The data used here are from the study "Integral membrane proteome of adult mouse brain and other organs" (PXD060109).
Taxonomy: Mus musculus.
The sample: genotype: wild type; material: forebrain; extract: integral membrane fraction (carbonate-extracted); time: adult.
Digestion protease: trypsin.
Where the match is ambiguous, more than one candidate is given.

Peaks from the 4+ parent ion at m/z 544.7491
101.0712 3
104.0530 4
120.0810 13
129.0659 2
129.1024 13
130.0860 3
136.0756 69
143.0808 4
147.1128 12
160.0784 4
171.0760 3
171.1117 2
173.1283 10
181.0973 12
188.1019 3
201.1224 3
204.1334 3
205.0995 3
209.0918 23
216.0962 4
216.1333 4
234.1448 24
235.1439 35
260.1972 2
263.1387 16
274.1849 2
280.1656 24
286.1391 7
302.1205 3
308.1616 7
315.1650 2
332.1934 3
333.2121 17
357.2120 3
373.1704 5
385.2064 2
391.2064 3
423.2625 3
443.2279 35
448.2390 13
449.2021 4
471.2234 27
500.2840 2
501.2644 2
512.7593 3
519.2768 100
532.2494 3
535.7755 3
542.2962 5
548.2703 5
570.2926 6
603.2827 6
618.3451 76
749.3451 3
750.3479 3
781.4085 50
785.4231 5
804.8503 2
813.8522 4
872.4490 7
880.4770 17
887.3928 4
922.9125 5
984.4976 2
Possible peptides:
  MTVAFEFEDKKEDDESAGK	0.90
PTMs: none; Molecular formula: C93H142N22O36S; Theoretical neutral mass: 2174.9678 Da; Mass error: -0.2 ppm; Explained intensity: 9%; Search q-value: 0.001; Species: Mus musculus
Fragment annotation:
101.0712 3 none
104.0530 4 immonium M
120.0810 13 immonium F
129.0659 2 none
129.1024 13 y1-H2O+
130.0860 3 y1-NH3+
136.0756 69 none
143.0808 4 none
147.1128 12 y1+
160.0784 4 none
171.0760 3 none
171.1117 2 none
173.1283 10 none
181.0973 12 none
188.1019 3 none
201.1224 3 none
204.1334 3 y2+
205.0995 3 a2+
209.0918 23 none
216.0962 4 none
216.1333 4 none
234.1448 24 none
235.1439 35 none
260.1972 2 none
263.1387 16 none
274.1849 2 none
280.1656 24 none
286.1391 7 none
302.1205 3 none
308.1616 7 none
315.1650 2 none
332.1934 3 none
333.2121 17 none
357.2120 3 none
373.1704 5 none
385.2064 2 none
391.2064 3 none
423.2625 3 none
443.2279 35 none
448.2390 13 none
449.2021 4 none
471.2234 27 none
500.2840 2 none
501.2644 2 none
512.7593 3 none
519.2768 100 none
532.2494 3 none
535.7755 3 none
542.2962 5 none
548.2703 5 none
570.2926 6 none
603.2827 6 none
618.3451 76 none
749.3451 3 y13++
750.3479 3 none
781.4085 50 none
785.4231 5 none
804.8503 2 y14-H2O++
813.8522 4 y14++
872.4490 7 none
880.4770 17 none
887.3928 4 y15++
922.9125 5 y16++
984.4976 2 none